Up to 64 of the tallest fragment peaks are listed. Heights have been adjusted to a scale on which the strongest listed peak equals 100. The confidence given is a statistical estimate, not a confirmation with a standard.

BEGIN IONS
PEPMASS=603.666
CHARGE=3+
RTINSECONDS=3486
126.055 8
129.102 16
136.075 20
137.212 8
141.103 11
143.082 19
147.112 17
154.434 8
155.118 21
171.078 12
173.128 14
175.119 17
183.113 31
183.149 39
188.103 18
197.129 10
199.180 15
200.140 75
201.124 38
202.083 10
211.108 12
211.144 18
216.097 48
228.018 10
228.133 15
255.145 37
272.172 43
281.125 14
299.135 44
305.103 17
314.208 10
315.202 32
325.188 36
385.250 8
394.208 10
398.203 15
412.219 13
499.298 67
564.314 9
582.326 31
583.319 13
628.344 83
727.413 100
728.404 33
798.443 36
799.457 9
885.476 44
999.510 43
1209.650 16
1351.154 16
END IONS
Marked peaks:
TV-CO internal	173.128
y1+	175.119
TV-H2O internal	183.113
PL-CO internal	183.149
a2+	188.103
LN-CO internal	200.140
TV internal	201.124
NS internal	202.083
PL internal	211.144
b2+	216.097
LN internal	228.133
y2-NH3+	255.145
y2+	272.172
b3-H2O+	299.135
TVL internal	314.208
PLN internal	325.188
y3+	385.250
b4-H2O+	398.203
PLNS internal	412.219
y4+	499.298
b6-H2O+	582.326
b6-NH3+	583.319
y5+	628.344
y6+	727.413
y7+	798.443
y8+	885.476
y9+	999.510
y11+	1209.650
Suggested sequence: NTTVLAPLNSAVENLPR (prob. 0.99)
Modifications: none | Calculated monoisotopic mass: 1807.9792 Da | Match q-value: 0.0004 | Protein: FAS1 domain-containing protein (SMACR_05783, A0A8S8ZEW8) | Protein positions: 115-131 | Taxon: Sordaria macrospora | Neutral mass: 1807.976 Da

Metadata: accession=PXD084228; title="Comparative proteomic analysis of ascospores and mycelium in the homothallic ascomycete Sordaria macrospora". The biological source of the sample is Sordaria macrospora. Recorded for this sample: genotype: wild type; medium: SWG medium. The proteins were cleaved with trypsin. Recorded with HCD fragmentation (instrument: Q Exactive HF).